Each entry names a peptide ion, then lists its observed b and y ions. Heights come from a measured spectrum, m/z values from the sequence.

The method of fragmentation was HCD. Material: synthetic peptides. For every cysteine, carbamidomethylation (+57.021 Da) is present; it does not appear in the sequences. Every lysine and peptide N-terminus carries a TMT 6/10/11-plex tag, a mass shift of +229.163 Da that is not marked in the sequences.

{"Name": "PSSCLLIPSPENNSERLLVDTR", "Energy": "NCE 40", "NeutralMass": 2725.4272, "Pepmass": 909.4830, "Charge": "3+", "peaks": {"175.1190": [16.0, "y1"], "276.1666": [100.0, "y2"], "391.1936": [2.0, "y3"], "414.2550": [5.0, "b2"], "501.2870": [5.0, "b3"], "603.3461": [2.0, "y5"], "658.8495": [2.0, "y11++"], "661.3177": [23.0, "b4"], "716.4301": [2.0, "y6"], "774.4017": [30.0, "b5"], "863.9396": [3.0, "y15++"], "872.5312": [1.0, "y7"], "887.4858": [36.0, "b6"], "1000.5699": [15.0, "b7"], "1001.5738": [5.0, "y8"], "1033.5657": [1.0, "y18++"], "1184.6547": [1.0, "b9"], "1226.1412": [6.0, "b20++"], "1276.6650": [1.0, "b21++"], "1726.8718": [1.0, "y15"]}}

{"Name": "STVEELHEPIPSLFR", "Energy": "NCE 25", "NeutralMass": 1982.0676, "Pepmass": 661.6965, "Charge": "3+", "peaks": {"513.2769": [44.4, "b7++"], "548.3009": [11.1, "y9++"], "577.7982": [100.0, "b8++"], "604.8430": [7.4, "y10++"], "619.3562": [11.1, "y5"], "626.3246": [3.7, "b9++"], "646.3609": [3.7, "b4"], "682.8666": [11.1, "b10++"], "775.4035": [18.5, "b5"], "829.4930": [77.8, "y7"], "888.4876": [25.9, "b6"], "958.5356": [14.8, "y8"]}}

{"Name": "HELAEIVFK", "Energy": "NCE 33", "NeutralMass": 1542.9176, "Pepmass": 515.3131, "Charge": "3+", "peaks": {"248.6395": [5.0, "b2++"], "262.1757": [3.0, "y2++"], "305.1815": [19.0, "b3++"], "311.7099": [1.0, "y3++"], "340.7001": [25.0, "b4++"], "367.2291": [6.0, "b1"], "376.2757": [35.0, "y1"], "405.2214": [60.0, "b5++"], "461.7634": [9.0, "b6++"], "496.2717": [17.0, "b2"], "523.3442": [100.0, "y2"], "609.3558": [16.0, "b3"], "622.4125": [45.0, "y3"], "680.3929": [17.0, "b4"], "735.4966": [9.0, "y4"], "809.4355": [69.0, "b5"], "864.5392": [3.0, "y5"], "922.5195": [15.0, "b6"], "1021.5880": [2.0, "b7"]}}

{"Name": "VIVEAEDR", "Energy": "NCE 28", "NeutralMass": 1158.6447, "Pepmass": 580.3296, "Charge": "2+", "peaks": {"175.1190": [97.0, "y1"], "290.1459": [100.0, "y2"], "329.2386": [41.0, "b1"], "442.3227": [17.0, "b2"], "490.2256": [28.0, "y4"], "541.3911": [11.0, "b3"], "619.2682": [3.0, "y5"], "670.4337": [20.0, "b4"], "718.3366": [6.0, "y6"], "741.4708": [8.0, "b5"], "831.4207": [12.0, "y7"], "870.5134": [22.0, "b6"], "985.5403": [18.0, "b7"]}}

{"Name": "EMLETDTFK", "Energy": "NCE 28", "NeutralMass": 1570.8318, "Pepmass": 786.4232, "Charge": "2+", "peaks": {"359.2128": [78.0, "b1"], "376.2757": [58.0, "y1"], "490.2533": [56.0, "b2"], "523.3442": [21.0, "y2"], "603.3373": [41.0, "b3"], "624.3918": [100.0, "y3"], "732.3799": [48.0, "b4"], "739.4188": [18.0, "y4"], "833.4276": [13.0, "b5"], "840.4664": [35.0, "y5"], "948.4546": [57.0, "b6"], "969.5090": [25.0, "y6"], "1049.5022": [9.0, "b7"], "1082.5931": [14.0, "y7"], "1213.6335": [16.0, "y8"]}}